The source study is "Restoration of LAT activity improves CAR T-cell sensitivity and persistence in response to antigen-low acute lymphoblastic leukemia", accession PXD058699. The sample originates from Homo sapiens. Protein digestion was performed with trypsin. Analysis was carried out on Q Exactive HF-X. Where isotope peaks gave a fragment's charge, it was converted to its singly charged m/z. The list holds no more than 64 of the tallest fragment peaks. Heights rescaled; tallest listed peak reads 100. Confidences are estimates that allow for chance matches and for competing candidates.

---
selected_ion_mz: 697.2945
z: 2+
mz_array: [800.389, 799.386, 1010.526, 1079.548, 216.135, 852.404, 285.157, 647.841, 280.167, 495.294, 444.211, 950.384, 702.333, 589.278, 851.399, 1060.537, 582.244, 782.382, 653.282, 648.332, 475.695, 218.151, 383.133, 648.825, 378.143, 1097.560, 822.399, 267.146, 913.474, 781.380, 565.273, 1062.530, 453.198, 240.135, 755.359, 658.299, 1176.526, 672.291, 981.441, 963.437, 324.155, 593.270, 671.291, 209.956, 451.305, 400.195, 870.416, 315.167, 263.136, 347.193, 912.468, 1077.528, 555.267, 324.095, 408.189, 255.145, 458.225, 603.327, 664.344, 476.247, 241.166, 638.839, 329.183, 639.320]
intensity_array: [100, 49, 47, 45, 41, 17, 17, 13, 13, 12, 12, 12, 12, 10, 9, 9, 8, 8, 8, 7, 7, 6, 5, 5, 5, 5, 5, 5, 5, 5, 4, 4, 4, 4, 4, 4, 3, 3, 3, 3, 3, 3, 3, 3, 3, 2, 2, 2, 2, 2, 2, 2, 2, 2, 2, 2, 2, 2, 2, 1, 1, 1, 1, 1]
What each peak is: 589.278 (y5) | 950.384 (y8 +PPS[+79.9663]) | 475.695 (y8^2) | 315.167 (b3 +GEK) | 444.211 (b4 +E) | 658.299 (y6-H3PO4) | 755.359 (y7-H3PO4) | 852.404 (y8-H3PO4) | 981.441 (y9-H3PO4)
Candidate peptides:
  GEKEPPS[+79.9663]PGMER [90%]
Modified residues: phosphorylation on S7
Error: -0.0 ppm
Explained intensity: 12%
Protein match: Ribosomal RNA processing protein 1 homolog A (RRP1, P56182)
Location: 377-388
Measured neutral mass: 1392.574 Da